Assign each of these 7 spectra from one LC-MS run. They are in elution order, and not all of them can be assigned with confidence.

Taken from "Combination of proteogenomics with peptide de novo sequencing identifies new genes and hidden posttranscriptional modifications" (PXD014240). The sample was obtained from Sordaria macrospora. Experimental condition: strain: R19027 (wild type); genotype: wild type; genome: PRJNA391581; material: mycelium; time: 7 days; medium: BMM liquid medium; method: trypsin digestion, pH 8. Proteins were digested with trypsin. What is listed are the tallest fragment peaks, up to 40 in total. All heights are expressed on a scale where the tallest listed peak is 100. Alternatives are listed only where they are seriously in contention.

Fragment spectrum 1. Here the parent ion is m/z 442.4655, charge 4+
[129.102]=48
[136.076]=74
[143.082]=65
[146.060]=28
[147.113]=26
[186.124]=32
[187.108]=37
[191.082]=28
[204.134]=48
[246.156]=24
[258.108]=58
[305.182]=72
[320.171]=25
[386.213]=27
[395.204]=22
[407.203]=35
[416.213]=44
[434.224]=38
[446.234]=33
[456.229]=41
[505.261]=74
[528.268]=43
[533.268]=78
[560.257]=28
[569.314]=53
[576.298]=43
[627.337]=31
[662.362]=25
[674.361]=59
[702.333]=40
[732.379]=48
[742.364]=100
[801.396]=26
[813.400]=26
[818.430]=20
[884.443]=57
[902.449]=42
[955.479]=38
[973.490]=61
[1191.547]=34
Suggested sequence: AADVAHHVTAW(+31.99)AAETGK (confidence 0.90)
Assigned peaks:
y_1-H2O	129.102
b_2	143.082
y_1	147.113
y_2-H2O	186.124
y_2-NH3	187.108
y_2	204.134
b_3	258.108
y_3	305.182
y_4-H2O	416.213
y_4	434.224
y_5	505.261
y_10(2+)	533.268
y_6	576.298
b_7	702.333
b_8	801.396
b_9-H2O	884.443
b_9	902.449
b_10-H2O	955.479
b_10	973.490
b_11	1191.547

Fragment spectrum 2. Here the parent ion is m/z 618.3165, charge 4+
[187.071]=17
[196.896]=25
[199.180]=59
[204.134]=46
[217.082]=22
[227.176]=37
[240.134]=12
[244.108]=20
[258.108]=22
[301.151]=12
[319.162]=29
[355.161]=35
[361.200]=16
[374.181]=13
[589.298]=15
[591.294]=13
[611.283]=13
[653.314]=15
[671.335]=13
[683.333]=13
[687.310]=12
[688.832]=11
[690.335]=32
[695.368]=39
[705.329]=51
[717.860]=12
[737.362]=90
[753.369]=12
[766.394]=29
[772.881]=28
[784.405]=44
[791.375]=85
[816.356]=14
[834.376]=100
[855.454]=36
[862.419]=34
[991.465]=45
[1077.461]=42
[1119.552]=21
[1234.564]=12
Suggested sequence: LLAGEAASAAAAPAADKEATTNGVN(+0.98)GK (confidence 0.95)
Assigned peaks:
int(GE)	187.071
a_2	199.180
y_2	204.134
b_2	227.176
int(AAP)	240.134
int(AGE)	258.108
y_3-H2O	301.151
y_3	319.162
int(PAAD)	355.161
y_6	589.298
y_13(2+)	653.314
y_14(2+)	688.832
y_7	690.335
b_8-H2O	695.368
y_15(2+)	737.362
b_9-H2O	766.394
y_16(2+)	772.881
b_9	784.405
y_8	791.375
b_10	855.454
y_9	862.419
y_10	991.465
y_11	1119.552

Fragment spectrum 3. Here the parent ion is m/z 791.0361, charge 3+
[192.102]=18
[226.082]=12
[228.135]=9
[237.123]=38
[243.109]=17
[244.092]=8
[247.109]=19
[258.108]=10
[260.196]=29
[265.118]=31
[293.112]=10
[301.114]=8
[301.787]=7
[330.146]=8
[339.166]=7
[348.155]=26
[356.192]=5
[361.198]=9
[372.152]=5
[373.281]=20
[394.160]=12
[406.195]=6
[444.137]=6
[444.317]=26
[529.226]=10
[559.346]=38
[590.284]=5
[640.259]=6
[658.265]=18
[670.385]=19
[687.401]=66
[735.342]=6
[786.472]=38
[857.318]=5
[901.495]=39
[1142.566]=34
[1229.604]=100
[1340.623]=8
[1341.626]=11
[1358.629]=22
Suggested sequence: YTTYELNQESD(-18.01)GSDVQDALLK (confidence 0.65); YTTYELNQESDGS(-18.01)DVQDALLK (confidence 0.15); YTTYELNQESDGSD(-18.01)VQDALLK (confidence 0.05); something else (confidence 0.15)
Assigned peaks under the best match:
int(LN)	228.135
a_2	237.123
int(NQ)	243.109
int(QD)	244.092
b_2-H2O	247.109
int(QE)	258.108
y_2	260.196
b_2	265.118
int(YE)	293.112
b_3-H2O	348.155
int(LNQ)	356.192
int(NQE)	372.152
y_3	373.281
int(TYE)	394.160
int(YEL)	406.195
y_4	444.317
b_4	529.226
y_5	559.346
b_5-H2O	640.259
b_5	658.265
y_6-NH3	670.385
y_6	687.401
y_14-NH3(2+)	735.342
y_7	786.472
y_8	901.495
y_11	1142.566
y_12	1229.604
y_13-H2O	1340.623
y_13-NH3	1341.626
y_13	1358.629

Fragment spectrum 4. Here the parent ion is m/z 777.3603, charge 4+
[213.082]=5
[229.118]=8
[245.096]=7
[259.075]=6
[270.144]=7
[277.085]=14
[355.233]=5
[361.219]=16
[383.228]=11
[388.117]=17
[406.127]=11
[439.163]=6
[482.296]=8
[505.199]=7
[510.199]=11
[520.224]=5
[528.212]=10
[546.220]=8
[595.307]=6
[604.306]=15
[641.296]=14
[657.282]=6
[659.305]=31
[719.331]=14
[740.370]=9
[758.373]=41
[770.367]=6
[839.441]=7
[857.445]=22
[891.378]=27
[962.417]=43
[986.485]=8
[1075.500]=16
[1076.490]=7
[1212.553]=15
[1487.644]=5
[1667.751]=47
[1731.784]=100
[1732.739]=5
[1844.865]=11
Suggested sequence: EM(+15.99)PTAIVVEEMIPM(+31.99)FQHLAGDDQDSVR (confidence 0.50); EM(+15.99)PTAIVVEEM(+31.99)IPMFQHLAGDDQDSVR (confidence 0.40); something else (confidence 0.10)
Assigned peaks under the best match:
int(VE)	229.118
int(M(+15.99)P)	245.096
b_2-H2O	259.075
int(PTA)	270.144
b_2	277.085
y_3	361.219
int(PTAI)	383.228
int(M(+31.99)FQ)	439.163
int(PTAIV)	482.296
b_5-H2O	528.212
b_5	546.220
b_6-CH4SO	595.307
y_5	604.306
b_6-H2O	641.296
b_6	659.305
y_6	719.331
b_7-H2O	740.370
b_7	758.373
b_8-H2O	839.441
b_8	857.445
y_8	891.378
y_9	962.417
b_9	986.485
y_10	1075.500
y_11	1212.553

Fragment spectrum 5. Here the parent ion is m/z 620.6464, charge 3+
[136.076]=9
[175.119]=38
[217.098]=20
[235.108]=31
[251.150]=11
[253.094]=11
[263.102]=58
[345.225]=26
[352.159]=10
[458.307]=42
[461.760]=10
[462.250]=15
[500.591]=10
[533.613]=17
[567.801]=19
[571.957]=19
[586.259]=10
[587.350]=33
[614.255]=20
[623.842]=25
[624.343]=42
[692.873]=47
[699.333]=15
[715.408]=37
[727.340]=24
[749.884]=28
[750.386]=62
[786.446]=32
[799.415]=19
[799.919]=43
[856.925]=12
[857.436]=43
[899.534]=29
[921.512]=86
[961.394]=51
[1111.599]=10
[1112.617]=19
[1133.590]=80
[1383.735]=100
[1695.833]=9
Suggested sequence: FDVDHLPDLAQELGIR with a sodium ion in place of a proton (+21.982 Da) (unlocalised) (confidence 0.90)
Assigned peaks:
y_1	175.119
a_2	235.108
int(HL)	251.150
int(DH)	253.094
b_2	263.102
y_3	345.225
int(VDH)	352.159
y_4	458.307
a_5	586.259
y_5	587.350
b_5	614.255
y_11(2+)	623.842
y_6	715.408
b_6	727.340
y_13(2+)	749.884
y_7	786.446
y_14(2+)	799.415
y_15(2+)	856.925
y_8	899.534
b_8	961.394
y_10	1133.590
y_12	1383.735
y_15-NH3	1695.833

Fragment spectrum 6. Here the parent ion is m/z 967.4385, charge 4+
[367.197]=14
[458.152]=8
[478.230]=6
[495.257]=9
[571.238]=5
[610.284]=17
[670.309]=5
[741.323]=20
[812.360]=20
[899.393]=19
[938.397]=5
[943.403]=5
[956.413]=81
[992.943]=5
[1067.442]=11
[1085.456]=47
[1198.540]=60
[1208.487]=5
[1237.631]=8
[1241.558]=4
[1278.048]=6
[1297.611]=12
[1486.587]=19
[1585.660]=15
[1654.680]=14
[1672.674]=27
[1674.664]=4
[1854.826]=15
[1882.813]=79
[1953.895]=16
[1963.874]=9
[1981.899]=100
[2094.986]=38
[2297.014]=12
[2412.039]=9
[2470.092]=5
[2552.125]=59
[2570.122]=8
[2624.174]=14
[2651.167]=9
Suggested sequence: C(+39.99)C(+57.02)KPGGWIEHYDVSPLVLSDDGTVLEGSAMDQYGK (confidence 0.65); something else (confidence 0.35)
Assigned peaks:
y_3	367.197
y_4-NH3	478.230
y_4	495.257
y_5	610.284
y_6	741.323
y_7	812.360
y_8	899.393
y_9-H2O	938.397
y_9	956.413
y_10-H2O	1067.442
y_10	1085.456
y_11	1198.540
b_10	1208.487
y_12	1297.611
b_12	1486.587
b_13	1585.660
b_14-H2O	1654.680
b_14	1672.674
a_16	1854.826
b_16	1882.813
a_17	1953.895
b_17-H2O	1963.874
b_17	1981.899
b_18	2094.986
b_20	2297.014
b_21	2412.039
b_23-H2O	2552.125
b_23	2570.122
b_24-H2O	2651.167

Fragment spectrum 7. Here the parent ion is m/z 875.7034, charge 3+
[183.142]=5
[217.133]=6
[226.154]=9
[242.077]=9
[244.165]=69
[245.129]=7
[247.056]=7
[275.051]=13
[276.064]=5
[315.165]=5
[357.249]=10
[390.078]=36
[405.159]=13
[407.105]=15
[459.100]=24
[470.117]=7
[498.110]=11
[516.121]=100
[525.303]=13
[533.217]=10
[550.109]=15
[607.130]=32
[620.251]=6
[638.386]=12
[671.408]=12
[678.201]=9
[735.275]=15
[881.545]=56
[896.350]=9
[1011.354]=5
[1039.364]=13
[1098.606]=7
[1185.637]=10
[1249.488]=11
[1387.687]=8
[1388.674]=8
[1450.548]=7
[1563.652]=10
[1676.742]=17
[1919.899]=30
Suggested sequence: C(+39.99)MDC(+57.02)GVPFC(+57.02)QSDSGC(+57.02)PISNIIPK (confidence 0.75); something else (confidence 0.25)
Assigned peaks:
int(PF-CO)	217.133
y_2-H2O	226.154
y_2	244.165
int(PF)	245.129
a_2	247.056
b_2	275.051
int(DC(+57.02))	276.064
int(ISN)	315.165
y_3	357.249
b_3	390.078
int(PFC(+57.02))	405.159
int(MDC(+57.02))	407.105
int(PISNI)	525.303
int(PFC(+57.02)Q)	533.217
b_4	550.109
b_5	607.130
int(PFC(+57.02)QS)	620.251
int(PISNII)	638.386
y_6	671.408
int(PFC(+57.02)QSD)	735.275
y_8	881.545
y_10	1098.606
y_11	1185.637
y_13	1387.687
y_17	1919.899